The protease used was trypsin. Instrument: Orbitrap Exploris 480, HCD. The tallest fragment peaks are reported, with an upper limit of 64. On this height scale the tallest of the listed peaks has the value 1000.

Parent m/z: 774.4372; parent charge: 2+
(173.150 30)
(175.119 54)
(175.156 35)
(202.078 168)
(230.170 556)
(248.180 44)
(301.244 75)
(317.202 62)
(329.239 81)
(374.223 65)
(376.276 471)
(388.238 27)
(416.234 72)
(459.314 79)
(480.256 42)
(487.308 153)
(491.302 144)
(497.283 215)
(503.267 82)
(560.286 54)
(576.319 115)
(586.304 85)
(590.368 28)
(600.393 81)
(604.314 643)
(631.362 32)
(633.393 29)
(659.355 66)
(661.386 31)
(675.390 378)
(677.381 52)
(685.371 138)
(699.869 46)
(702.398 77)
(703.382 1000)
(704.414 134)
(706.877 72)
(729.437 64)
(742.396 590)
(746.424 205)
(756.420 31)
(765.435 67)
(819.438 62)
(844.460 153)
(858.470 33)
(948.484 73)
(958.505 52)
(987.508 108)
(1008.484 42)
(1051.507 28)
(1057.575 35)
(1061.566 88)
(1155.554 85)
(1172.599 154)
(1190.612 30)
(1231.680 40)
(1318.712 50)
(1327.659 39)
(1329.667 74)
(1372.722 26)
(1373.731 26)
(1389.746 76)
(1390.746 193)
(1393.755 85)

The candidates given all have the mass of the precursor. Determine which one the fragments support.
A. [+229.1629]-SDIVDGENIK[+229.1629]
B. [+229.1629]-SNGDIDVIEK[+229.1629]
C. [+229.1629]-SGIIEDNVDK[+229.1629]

C fits best.

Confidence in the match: very high
Labelled peaks: whole tag 230.170, b1 317.202, b2 374.223, y1 376.276, a3 459.314, b3 487.308, y2 491.302, y3 590.368, b4 600.393, y4 704.414, b5 729.437, precursor-18(2+) 765.435, y5 819.438, b6 844.460, y6 948.484, b7 958.505, b8 1057.575, y7 1061.566, b9 1172.599, y9 1231.680